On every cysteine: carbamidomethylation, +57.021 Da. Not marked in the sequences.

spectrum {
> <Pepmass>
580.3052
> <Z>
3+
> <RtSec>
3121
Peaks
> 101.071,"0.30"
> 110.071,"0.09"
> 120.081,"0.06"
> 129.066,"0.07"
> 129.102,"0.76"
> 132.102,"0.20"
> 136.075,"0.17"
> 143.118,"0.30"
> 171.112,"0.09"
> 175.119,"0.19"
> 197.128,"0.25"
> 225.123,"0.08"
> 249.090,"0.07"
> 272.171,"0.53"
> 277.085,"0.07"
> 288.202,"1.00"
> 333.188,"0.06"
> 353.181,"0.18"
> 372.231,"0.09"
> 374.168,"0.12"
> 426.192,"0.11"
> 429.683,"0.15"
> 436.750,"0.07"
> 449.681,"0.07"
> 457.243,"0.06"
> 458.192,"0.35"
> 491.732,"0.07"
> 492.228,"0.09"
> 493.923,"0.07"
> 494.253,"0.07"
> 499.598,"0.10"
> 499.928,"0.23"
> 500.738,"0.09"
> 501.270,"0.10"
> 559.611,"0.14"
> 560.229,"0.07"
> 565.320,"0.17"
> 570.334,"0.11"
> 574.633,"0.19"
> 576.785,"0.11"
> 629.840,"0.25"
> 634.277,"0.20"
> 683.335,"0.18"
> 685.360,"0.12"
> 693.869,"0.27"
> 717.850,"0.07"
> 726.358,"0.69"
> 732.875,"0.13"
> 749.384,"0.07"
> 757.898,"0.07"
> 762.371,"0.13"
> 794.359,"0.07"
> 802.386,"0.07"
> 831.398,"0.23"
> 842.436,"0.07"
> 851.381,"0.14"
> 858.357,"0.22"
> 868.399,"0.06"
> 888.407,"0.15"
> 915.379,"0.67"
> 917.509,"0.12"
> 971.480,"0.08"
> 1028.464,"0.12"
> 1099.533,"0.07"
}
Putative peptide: (-17.03)-QIQQEKEEAIRDIR
Reliability: confident, 99%
Molecular formula: C73H123N23O26
Intensity explained: 37%
Backbone bonds with an ion: 9 of 13
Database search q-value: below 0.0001
Stretches of unproven order: Q1-I2, A9-D12
Peaks accounted for: 101.071 = immonium Q | 175.119 = y1 | 197.128 = a2 | 225.123 = b2 | 288.202 = y2 | 353.181 = b3 | 372.231 = y6²⁺ | 436.750 = y7²⁺ | 501.270 = y8²⁺ | 565.320 = y9²⁺ | 574.633 = precursor-NH3³⁺ | 629.840 = y10²⁺ | 685.360 = y11-NH3²⁺ | 693.869 = y11²⁺ | 717.850 = b12-NH3²⁺ | 726.358 = b12²⁺ | 749.384 = y12-NH3²⁺ | 757.898 = y12²⁺

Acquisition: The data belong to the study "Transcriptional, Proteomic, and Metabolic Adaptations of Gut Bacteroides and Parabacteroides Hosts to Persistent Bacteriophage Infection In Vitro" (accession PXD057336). The protease used was trypsin. MS instrument: Orbitrap Exploris 480 | fragmentation: HCD.